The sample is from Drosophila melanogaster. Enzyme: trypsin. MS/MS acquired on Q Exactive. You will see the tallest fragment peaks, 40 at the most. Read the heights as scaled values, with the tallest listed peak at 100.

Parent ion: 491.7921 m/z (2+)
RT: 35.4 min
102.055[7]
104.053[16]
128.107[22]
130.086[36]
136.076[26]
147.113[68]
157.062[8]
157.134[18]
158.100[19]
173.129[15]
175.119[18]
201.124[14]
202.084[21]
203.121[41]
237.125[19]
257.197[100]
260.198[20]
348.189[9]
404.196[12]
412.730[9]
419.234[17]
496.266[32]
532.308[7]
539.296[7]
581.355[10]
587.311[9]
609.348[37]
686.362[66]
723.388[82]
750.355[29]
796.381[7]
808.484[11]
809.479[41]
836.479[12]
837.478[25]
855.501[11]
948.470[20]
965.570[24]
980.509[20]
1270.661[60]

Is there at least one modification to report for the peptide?
No modification to report.

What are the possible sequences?
RPNQLNLK [firm, 98%]

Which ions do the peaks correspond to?
130.086 → y1-NH3+
147.113 → y1+
260.198 → y2+
496.266 → b4+
581.355 → a5+
609.348 → b5+
723.388 → b6+
808.484 → a7+
836.479 → b7+
Likely also present: VTPPKDETAIAGGSK, charge 3, m/z 490.93; its peaks: b2+ 201.124, y4+ 348.189, y6+ 532.308, y10+ 948.470, y13+ 1270.661